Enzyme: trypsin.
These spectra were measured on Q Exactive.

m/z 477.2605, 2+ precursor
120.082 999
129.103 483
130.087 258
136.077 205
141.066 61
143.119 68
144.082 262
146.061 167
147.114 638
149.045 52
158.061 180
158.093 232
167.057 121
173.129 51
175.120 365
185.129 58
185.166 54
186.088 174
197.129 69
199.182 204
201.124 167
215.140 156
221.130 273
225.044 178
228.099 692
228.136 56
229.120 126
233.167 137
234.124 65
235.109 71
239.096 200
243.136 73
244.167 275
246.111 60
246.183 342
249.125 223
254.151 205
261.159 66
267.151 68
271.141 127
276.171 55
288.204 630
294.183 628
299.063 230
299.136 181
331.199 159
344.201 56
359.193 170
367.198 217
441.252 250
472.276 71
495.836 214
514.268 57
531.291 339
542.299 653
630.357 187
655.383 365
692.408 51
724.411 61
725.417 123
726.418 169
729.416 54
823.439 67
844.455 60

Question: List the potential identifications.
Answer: (ac)-ANAITFFK (high)

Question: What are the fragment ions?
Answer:
* 120.082 = Imm-F
* 129.103 = y1-H2O+
* 130.087 = y1-NH3+
* 147.114 = y1+
* 228.099 = b2+
* 271.141 = a3+
* 276.171 = y2-H2O+
* 294.183 = y2+
* 299.136 = b3+
* 441.252 = y3+
* 542.299 = y4+
* 655.383 = y5+
* 726.418 = y6+
* 823.439 = y7-NH3+

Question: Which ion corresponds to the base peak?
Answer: Peak m/z 120.082 -> Imm-F: the immonium ion of phenylalanine.

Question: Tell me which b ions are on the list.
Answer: b2 and b3.

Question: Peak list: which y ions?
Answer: y1, y2, y3, y4, y5 and y6.